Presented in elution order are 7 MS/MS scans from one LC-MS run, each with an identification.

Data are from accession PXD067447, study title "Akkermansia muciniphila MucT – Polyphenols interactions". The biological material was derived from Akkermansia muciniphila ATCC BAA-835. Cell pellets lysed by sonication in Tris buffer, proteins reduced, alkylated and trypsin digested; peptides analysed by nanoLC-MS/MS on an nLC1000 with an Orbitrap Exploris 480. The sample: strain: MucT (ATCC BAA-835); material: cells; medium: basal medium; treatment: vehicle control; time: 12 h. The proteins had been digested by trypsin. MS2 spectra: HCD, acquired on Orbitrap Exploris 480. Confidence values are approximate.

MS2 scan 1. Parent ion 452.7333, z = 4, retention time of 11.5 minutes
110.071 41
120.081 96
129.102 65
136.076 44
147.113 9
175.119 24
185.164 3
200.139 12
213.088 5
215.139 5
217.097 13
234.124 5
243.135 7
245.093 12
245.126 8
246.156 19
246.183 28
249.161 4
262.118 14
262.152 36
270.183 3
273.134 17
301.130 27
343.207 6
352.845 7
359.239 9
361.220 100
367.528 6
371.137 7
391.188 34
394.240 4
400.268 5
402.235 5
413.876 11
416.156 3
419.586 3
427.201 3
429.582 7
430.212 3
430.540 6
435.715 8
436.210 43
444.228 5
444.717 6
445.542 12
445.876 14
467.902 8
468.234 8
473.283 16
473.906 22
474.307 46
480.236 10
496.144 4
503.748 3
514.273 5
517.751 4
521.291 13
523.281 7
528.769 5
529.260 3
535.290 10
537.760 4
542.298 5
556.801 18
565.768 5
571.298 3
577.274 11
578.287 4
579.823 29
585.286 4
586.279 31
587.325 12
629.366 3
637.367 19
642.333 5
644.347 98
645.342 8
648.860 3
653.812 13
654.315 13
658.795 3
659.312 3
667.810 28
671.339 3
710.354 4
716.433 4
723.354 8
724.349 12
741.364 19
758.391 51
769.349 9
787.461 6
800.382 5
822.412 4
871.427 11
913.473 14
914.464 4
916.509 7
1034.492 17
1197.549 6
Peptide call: HYSGTRKEPDYLVSR
Assignment confidence: 99%
Next best: n/a
Chemical formula: C79H122N24O25 | Calculated mass: 1806.9013 Da | Backbone bonds with an ion: 8 of 14 | Species: Akkermansia muciniphila | Precursor neutral mass: 1806.904 Da | Residues the ladder does not order: H1-Y2, S3-E8
Peak annotations: Imm-H at 110.071 | Imm-Y at 136.076 | y1 at 175.119 | y2-NH3 at 245.126 | y2 at 262.152 | a2 at 273.134 | b2 at 301.130 | y3-H2O at 343.207 | b9³⁺ at 352.845 | y3 at 361.220 | b10³⁺ at 391.188 | b11³⁺ at 445.542 | b11³⁺ iso1 at 445.876 | y4 at 474.307 | b8²⁺ at 480.236 | b9²⁺ at 528.769 | b10-H2O²⁺ at 577.274 | b10²⁺ at 586.279 | y5 at 637.367 | b11²⁺ at 667.810 | b12²⁺ at 724.349
Looks chimeric with: FNGNNIAR/2 at m/z 453.23, with y2 at 246.156 | b2 at 262.118 | y3 at 359.239 | y4 at 473.283 | y5 at 587.325 | y6 at 644.347 | y7 at 758.391

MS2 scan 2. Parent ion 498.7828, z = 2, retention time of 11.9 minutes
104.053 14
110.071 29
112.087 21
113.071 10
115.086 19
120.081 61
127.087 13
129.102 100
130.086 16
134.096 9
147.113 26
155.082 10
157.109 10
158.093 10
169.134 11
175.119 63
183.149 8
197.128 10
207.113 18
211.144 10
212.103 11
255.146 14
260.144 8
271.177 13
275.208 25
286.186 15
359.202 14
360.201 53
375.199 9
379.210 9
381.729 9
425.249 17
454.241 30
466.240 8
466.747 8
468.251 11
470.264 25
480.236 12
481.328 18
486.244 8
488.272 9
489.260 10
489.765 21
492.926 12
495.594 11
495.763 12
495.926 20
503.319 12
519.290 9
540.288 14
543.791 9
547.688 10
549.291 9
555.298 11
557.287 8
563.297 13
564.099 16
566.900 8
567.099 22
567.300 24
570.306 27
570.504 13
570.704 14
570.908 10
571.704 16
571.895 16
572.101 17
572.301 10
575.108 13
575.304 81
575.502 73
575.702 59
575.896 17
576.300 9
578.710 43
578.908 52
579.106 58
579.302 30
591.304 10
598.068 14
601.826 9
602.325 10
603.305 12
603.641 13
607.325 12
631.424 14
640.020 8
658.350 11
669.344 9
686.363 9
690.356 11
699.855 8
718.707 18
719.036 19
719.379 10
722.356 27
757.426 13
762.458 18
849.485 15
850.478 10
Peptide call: FSMKIDKK
Assignment confidence: 99%
Next best: n/a
Chemical formula: C45H77N11O12S | Calculated mass: 995.5474 Da | Backbone bonds with an ion: 7 of 7 | Species: Akkermansia muciniphila | Precursor neutral mass: 995.551 Da | Residues the ladder does not order: none
Peak annotations: Imm-M at 104.053 | Imm-F at 120.081 | y1-H2O at 129.102 | y1-NH3 at 130.086 | y1 at 147.113 | a2 at 207.113 | y2 at 275.208 | y6²⁺ at 381.729 | y7²⁺ at 425.249 | y4 at 503.319 | b5 at 607.325 | y5 at 631.424 | b6 at 722.356 | y6 at 762.458 | y7 at 849.485

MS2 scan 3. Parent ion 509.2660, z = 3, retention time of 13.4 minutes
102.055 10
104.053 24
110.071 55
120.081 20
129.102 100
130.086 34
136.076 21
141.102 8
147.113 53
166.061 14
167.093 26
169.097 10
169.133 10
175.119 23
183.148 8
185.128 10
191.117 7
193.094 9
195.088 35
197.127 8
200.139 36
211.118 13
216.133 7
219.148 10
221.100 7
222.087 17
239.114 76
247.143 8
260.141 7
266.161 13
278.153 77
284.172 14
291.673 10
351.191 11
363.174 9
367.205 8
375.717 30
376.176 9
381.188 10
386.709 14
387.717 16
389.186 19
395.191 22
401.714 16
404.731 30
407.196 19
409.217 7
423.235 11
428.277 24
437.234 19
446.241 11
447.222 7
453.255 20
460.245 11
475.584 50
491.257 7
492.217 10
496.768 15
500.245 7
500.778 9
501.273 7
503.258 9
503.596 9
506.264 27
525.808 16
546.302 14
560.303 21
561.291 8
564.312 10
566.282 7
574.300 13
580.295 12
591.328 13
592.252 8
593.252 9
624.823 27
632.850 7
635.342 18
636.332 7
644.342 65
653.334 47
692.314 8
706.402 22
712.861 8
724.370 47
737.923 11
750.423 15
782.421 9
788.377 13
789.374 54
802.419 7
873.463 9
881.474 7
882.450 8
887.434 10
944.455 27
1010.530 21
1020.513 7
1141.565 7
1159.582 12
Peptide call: THKSKGYAFVEMK
Assignment confidence: 99%
Next best: n/a
Chemical formula: C69H108N18O19S | Calculated mass: 1524.7759 Da | Backbone bonds with an ion: 11 of 12 | Species: Akkermansia muciniphila | Precursor neutral mass: 1524.776 Da | Residues the ladder does not order: S4-K5
Peak annotations: Imm-E at 102.055 | Imm-M at 104.053 | Imm-H at 110.071 | Imm-F at 120.081 | y1-H2O at 129.102 | y1-NH3 at 130.086 | Imm-Y at 136.076 | y1 at 147.113 | a2 at 211.118 | int. KS at 216.133 | int. FV-CO at 219.148 | b2-H2O at 221.100 | b2 at 239.114 | int. FV at 247.143 | y2-H2O at 260.141 | int. HK at 266.161 | y2 at 278.153 | b5²⁺ at 291.673 | b3 at 367.205 | y3-H2O at 389.186 | b7²⁺ at 401.714 | y3 at 407.196 | b8²⁺ at 437.234 | int. AFVE at 447.222 | y12³⁺ at 475.584 | parent-H2O³⁺ at 503.258 | parent-H2O³⁺ iso1 at 503.596 | y4 at 506.264 | b10²⁺ at 560.303 | y10²⁺ at 580.295 | b11²⁺ at 624.823 | y11-H2O²⁺ at 635.342 | y11²⁺ at 644.342 | y5 at 653.334 | y6 at 724.370 | b7 at 802.419 | b8 at 873.463 | y7 at 887.434 | y8 at 944.455 | y10-H2O at 1141.565 | y10 at 1159.582

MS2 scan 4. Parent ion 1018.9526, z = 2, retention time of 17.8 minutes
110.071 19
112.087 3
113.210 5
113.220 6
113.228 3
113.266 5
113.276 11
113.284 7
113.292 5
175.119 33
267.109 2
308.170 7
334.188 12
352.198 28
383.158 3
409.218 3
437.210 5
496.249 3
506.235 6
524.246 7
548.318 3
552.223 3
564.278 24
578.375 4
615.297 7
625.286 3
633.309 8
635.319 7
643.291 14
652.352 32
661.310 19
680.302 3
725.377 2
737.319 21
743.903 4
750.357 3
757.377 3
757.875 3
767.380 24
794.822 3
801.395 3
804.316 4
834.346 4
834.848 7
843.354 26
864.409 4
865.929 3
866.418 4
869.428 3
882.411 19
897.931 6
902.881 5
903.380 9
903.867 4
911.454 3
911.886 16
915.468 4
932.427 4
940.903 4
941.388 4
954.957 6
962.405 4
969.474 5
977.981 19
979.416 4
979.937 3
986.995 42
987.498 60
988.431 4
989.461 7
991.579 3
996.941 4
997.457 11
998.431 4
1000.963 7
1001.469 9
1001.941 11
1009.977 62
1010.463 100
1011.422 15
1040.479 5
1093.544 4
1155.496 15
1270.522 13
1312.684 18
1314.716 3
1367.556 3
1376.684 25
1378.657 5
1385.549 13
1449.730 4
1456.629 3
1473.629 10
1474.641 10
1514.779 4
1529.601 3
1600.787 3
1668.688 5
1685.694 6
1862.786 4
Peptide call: LTHPDAFEEDDDSYARR
Assignment confidence: 99%
Next best: n/a
Chemical formula: C86H125N25O33 | Calculated mass: 2035.8872 Da | Backbone bonds with an ion: 11 of 16 | Species: Akkermansia muciniphila | Precursor neutral mass: 2035.891 Da | Residues the ladder does not order: F7-E9, S13-R16
Peak annotations: Imm-H at 110.071 | Imm-R-NH3 at 112.087 | y1 at 175.119 | b3-H2O at 334.188 | b3 at 352.198 | b5 at 564.278 | b6 at 635.319 | y5 at 652.352 | y12²⁺ at 737.319 | y6-NH3 at 750.357 | y6 at 767.380 | y13²⁺ at 794.822 | y14-H2O²⁺ at 834.346 | y14-NH3²⁺ at 834.848 | y14²⁺ at 843.354 | y7 at 882.411 | y15-H2O²⁺ at 902.881 | y15-NH3²⁺ at 903.380 | y15²⁺ at 911.886 | y16²⁺ at 962.405 | y8-H2O at 979.416 | b9 at 1040.479 | b10 at 1155.496 | b11 at 1270.522 | b12 at 1385.549 | y12 at 1473.629 | y12 iso1 at 1474.641 | y14-NH3 at 1668.688 | y14 at 1685.694 | b16 at 1862.786

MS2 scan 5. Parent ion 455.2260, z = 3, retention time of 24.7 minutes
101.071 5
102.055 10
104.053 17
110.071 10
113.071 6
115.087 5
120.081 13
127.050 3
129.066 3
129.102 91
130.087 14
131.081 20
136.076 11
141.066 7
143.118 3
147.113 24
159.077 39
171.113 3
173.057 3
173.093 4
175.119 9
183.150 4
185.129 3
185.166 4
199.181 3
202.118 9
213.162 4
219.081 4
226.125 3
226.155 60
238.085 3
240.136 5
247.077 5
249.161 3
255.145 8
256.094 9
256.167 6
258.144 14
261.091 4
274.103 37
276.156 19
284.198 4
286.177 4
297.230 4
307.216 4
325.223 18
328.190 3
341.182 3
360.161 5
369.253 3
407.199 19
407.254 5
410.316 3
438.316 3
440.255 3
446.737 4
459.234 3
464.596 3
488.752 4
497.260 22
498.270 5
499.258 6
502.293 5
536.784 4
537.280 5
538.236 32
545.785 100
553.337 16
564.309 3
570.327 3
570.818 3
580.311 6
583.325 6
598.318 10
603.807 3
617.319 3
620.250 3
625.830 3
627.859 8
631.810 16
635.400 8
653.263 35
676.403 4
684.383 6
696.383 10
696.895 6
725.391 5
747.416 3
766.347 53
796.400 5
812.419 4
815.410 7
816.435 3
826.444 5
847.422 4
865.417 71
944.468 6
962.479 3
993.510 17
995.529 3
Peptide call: TGDPKVLDMMEK
Assignment confidence: 99%
Next best: n/a
Chemical formula: C57H98N14O20S2 | Calculated mass: 1362.6523 Da | Backbone bonds with an ion: 11 of 11 | Species: Akkermansia muciniphila | Precursor neutral mass: 1362.656 Da | Residues the ladder does not order: none
Peak annotations: Imm-E at 102.055 | Imm-M at 104.053 | y1-H2O at 129.102 | y1-NH3 at 130.087 | a2 at 131.081 | b2-H2O at 141.066 | y1 at 147.113 | b2 at 159.077 | int. GD at 173.057 | int. VL-CO at 185.166 | int. VL at 213.162 | int. DM-CO at 219.081 | int. PK at 226.155 | int. DM at 247.077 | b3-H2O at 256.094 | y2-H2O at 258.144 | int. ME at 261.091 | b3 at 274.103 | y2 at 276.156 | int. PKV at 325.223 | int. VLD at 328.190 | int. DPK at 341.182 | int. LDM at 360.161 | y3 at 407.199 | y8²⁺ at 497.260 | y9-H2O²⁺ at 536.784 | y4 at 538.236 | y9²⁺ at 545.785 | int. PKVLD at 553.337 | a6 at 570.327 | b6-H2O at 580.311 | b6 at 598.318 | y11²⁺ at 631.810 | y5 at 653.263 | y6 at 766.347 | y7 at 865.417 | y8 at 993.510

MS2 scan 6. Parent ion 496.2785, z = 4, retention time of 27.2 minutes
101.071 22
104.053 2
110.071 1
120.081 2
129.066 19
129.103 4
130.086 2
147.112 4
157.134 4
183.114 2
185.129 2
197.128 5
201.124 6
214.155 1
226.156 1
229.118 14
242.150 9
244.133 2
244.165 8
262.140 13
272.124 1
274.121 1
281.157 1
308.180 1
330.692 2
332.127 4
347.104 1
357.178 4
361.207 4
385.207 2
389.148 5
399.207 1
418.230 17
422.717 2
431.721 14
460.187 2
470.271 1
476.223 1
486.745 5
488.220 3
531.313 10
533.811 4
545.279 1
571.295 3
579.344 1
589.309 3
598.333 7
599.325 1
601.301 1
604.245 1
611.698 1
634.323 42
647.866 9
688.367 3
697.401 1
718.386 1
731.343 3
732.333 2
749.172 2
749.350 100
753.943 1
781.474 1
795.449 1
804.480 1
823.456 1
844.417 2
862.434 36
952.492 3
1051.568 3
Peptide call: MDKTIVVEYVARVPHPK
Assignment confidence: 90%
Next best: n/a
Chemical formula: C90H148N24O24S | Calculated mass: 1981.0819 Da | Backbone bonds with an ion: 9 of 16 | Species: Akkermansia muciniphila | Precursor neutral mass: 1981.085 Da | Residues the ladder does not order: M1-D2, K3-T4, Y9-V10, A11-H15
Peak annotations: Imm-M at 104.053 | Imm-H at 110.071 | y1-H2O at 129.103 | y1-NH3 at 130.086 | y1 at 147.112 | y2-H2O at 226.156 | y2 at 244.165 | b4 at 476.223 | y9²⁺ at 533.811 | b5-H2O at 571.295 | y15³⁺ at 579.344 | y10²⁺ at 598.333 | y11²⁺ at 647.866 | b6 at 688.367 | y12²⁺ at 697.401 | y13²⁺ at 753.943 | y7 at 804.480
Looks chimeric with: GALDCLGVDK/2 at m/z 495.75, with b2 at 129.066 | b3 at 242.150 | y2 at 262.140 | b4 at 357.178 | y3 at 361.207 | y4 at 418.230 | b5 at 460.187 | y5 at 531.313 | y6 at 634.323 | y7 at 749.350 | y8 at 862.434

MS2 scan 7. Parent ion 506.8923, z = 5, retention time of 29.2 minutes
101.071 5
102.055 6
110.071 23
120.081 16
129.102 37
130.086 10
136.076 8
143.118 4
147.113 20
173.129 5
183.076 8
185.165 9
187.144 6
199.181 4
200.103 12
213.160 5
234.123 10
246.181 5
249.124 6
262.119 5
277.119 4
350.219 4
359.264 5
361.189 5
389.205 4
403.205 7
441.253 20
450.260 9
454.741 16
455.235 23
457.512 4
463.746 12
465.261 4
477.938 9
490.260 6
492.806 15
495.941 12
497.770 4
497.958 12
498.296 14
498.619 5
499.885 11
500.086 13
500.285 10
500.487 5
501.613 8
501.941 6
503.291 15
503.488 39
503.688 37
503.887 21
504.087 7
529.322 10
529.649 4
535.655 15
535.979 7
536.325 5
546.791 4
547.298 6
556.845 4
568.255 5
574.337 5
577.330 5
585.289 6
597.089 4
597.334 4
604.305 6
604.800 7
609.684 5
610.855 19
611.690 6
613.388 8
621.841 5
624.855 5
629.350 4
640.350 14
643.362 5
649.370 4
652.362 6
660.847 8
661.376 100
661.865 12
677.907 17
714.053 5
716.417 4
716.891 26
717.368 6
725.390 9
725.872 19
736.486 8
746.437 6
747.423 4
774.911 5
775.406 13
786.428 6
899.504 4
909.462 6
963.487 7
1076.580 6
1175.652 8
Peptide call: QYRHLLDIHELLRVTGPDKVK
Assignment confidence: 90%
Next best: n/a
Chemical formula: C114H188N34O31 | Calculated mass: 2529.4180 Da | Backbone bonds with an ion: 9 of 20 | Species: Akkermansia muciniphila | Precursor neutral mass: 2529.425 Da | Residues the ladder does not order: Q1-H4, L6-D7, L12-K19
Peak annotations: a1 at 101.071 | Imm-E at 102.055 | Imm-H at 110.071 | y1-H2O at 129.102 | y1-NH3 at 130.086 | Imm-Y at 136.076 | y1 at 147.113 | y2 at 246.181 | b7-H2O²⁺ at 454.741 | b7-NH3²⁺ at 455.235 | b7²⁺ at 463.746 | y13³⁺ at 497.958 | y13³⁺ iso1 at 498.296 | parent-H2O⁵⁺ at 503.291 | parent-NH3⁵⁺ at 503.488 | parent-NH3⁵⁺ iso1 at 503.688 | parent-NH3⁵⁺ iso2 at 503.887 | parent-NH3⁵⁺ iso3 at 504.087 | y14³⁺ at 535.655 | y10²⁺ at 556.845 | b4 at 585.289 | y16³⁺ at 611.690 | y11²⁺ at 613.388 | y12²⁺ at 677.907 | y13²⁺ at 746.437 | b7-NH3 at 909.462